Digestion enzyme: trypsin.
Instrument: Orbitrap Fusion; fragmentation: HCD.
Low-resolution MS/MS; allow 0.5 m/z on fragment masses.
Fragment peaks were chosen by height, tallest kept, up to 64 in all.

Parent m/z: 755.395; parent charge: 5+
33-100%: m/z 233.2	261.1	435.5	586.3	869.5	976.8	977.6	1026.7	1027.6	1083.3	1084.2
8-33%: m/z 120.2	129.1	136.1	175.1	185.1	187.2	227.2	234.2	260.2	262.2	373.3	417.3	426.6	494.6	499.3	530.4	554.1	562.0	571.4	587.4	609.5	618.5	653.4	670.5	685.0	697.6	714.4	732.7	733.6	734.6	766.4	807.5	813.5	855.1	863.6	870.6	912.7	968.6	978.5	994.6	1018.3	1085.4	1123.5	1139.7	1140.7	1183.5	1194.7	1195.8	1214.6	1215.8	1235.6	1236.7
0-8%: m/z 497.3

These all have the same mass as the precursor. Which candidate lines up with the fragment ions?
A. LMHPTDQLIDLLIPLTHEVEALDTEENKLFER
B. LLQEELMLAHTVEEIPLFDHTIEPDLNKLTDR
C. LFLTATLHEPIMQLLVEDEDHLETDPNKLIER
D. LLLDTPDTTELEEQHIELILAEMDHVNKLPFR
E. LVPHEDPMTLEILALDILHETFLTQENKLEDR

(C)
How many b and y ions match? 8 for A, 4 for B, 21 for C, 7 for D and 3 for E.

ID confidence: 99%
Assignments:
233.2 a2
1026.7 y17++
261.1 b2
1083.3 y18++
435.5 y7++
869.5 y7
976.8 y16++
120.2 immonium F
870.6 y7 M+1
912.7 y15++
1139.7 y19++
1236.7 b11
175.1 y1
530.4 y4
1123.5 b10
855.1 y14++
1214.6 y10
417.3 y3
1215.8 y10 M+1